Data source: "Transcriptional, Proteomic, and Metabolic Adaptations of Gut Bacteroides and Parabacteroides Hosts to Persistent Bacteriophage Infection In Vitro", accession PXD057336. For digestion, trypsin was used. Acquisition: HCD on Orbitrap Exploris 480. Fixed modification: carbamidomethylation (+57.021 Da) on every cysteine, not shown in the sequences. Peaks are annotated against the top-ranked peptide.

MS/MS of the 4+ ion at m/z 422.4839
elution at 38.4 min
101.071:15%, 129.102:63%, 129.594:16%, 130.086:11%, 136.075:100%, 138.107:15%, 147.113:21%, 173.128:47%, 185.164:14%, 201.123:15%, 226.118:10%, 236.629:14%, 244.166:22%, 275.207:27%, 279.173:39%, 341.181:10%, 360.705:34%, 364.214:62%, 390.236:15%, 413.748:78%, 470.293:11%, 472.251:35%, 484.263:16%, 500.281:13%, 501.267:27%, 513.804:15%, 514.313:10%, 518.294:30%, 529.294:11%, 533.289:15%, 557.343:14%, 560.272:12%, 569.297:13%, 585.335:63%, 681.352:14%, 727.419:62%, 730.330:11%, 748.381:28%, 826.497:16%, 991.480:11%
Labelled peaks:
147.113  y1
244.166  y2
727.419  y7
364.214  y7^2
826.497  y8
413.748  y8^2
470.293  y9^2
513.804  y10^2
529.294  y16^3
560.272  b6
129.102  y1-18
130.086  y1-17
730.330  b8-18
Candidate sequences:
* TGDKGTTSLVGGNRVPK - firm
Modifications: none | Elemental formula: C70H123N23O25 | Mass error: +0.3 ppm | Explained intensity: 37% | Cleavages seen: 8 of 16 | Protein match: Corrinoid adenosyltransferase (DWX27_17050, A0A3E4IQC7) | Residues whose order the peaks leave open: G2-T6, G11-V15